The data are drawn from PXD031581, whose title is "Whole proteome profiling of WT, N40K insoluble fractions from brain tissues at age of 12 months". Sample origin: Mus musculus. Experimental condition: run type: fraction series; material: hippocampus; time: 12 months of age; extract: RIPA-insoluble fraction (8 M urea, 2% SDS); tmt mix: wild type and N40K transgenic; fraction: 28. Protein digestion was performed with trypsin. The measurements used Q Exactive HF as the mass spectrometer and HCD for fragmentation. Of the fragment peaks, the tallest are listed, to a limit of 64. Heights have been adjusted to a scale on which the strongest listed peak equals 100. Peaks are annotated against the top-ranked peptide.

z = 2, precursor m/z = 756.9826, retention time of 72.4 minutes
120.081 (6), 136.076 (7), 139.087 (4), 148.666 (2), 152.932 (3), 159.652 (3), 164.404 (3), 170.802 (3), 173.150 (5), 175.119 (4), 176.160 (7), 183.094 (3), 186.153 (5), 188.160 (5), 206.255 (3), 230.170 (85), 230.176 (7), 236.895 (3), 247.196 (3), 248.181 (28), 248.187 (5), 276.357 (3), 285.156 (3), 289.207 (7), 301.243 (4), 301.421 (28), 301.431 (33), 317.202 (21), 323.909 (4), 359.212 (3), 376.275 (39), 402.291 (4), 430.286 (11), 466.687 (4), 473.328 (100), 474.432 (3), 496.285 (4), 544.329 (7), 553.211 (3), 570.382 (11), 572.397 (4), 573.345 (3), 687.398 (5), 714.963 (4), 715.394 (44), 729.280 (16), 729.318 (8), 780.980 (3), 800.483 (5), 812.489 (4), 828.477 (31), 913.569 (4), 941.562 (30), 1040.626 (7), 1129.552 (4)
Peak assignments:
  376.275 y1
  473.328 y2
  572.397 y3
  317.202 b1
  430.286 b2
  544.329 b3
  715.394 b5
  828.477 b6
  941.562 b7
  1040.626 b8
  289.207 a1
  402.291 a2
  687.398 a5
  800.483 a6
  913.569 a7
  285.156 int. LNG
  230.170 whole tag
Rank 1: [+229.1629]-SLNGNLLVPK[+229.1629]
Probability correct: 0.99
Other candidates: none
Modifications: a TMT 6/10/11-plex tag on the N-terminus and a TMT 6/10/11-plex tag on K10
Calculated monoisotopic mass: 1511.9441 Da
Error: +4.3 ppm
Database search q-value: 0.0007
Source protein: Neuroendocrine convertase 1 (Pcsk1, P63239)
Location: 635-644
Taxon: Mus musculus